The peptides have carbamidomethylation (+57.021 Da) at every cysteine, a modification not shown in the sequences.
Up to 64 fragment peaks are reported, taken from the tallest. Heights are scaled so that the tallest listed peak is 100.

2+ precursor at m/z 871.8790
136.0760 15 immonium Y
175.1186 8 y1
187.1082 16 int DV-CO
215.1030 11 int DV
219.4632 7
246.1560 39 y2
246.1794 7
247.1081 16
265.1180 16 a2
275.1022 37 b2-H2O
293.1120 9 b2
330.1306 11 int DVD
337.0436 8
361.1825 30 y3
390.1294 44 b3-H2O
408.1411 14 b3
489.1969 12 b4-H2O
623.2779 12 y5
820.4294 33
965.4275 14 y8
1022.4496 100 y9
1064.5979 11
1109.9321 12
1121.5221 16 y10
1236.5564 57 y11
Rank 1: EYDVDVGDQVFDDAR (confidence 0.99)
Precursor error: +0.2 ppm
Neutral mass: 1741.743 Da

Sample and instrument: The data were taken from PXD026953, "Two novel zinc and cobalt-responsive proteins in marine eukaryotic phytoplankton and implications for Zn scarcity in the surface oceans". Protein digestion was performed with trypsin. The instrument used was Q Exactive.